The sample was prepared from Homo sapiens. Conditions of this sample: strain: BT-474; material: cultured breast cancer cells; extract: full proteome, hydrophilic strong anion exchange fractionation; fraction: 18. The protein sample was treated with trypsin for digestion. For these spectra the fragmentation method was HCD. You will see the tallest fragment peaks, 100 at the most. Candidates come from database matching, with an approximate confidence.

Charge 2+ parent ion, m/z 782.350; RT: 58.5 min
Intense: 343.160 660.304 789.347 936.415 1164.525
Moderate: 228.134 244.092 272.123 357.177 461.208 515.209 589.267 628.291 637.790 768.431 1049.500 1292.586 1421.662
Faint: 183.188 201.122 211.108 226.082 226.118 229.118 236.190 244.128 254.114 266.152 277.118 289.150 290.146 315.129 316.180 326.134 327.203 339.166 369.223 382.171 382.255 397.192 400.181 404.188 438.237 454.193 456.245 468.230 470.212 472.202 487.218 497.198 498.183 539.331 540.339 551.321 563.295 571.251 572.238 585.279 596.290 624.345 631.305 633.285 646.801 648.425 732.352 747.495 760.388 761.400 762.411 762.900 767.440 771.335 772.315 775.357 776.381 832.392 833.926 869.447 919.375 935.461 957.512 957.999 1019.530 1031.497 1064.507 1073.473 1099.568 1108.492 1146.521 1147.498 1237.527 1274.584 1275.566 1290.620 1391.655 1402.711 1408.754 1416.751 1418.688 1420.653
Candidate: (carb)-EVQDLFEAQGNDR
Assignment confidence: 0.99
Modified residues: carbamylation on the N-terminus
Elemental formula: C64H98N20O26
Share of listed intensity explained: 74%
Protein: Protein unc-45 homolog A (UNC45A, Q9H3U1)
Neutral mass: 1562.685 Da
Interpreted peaks: int(DL-CO) (201.122), int(VQ) (228.134), int(DL) (229.118), int(QD) (244.092), a2 (244.128), b2-H2O (254.114), b2 (272.123), int(FE) (277.118), y2 (290.146), int(VQD) (343.160), int(QDL) (357.177), b3-H2O (382.171), b3 (400.181), y3 (404.188), int(VQDL) (456.245), y4 (461.208), b4-H2O (497.198), b4-NH3 (498.183), b4 (515.209), y5-H2O (571.251), y5-NH3 (572.238), y5 (589.267), b5 (628.291), y11-H2O(2+) (637.790), y11(2+) (646.801), y6 (660.304), y7-H2O (771.335), y7-NH3 (772.315), b6 (775.357), y7 (789.347), y8 (936.415), y9-H2O (1031.497), y9 (1049.500), y10-H2O (1146.521), y10-NH3 (1147.498), y10 (1164.525), y11-NH3 (1275.566), y11 (1292.586), y12 (1391.655)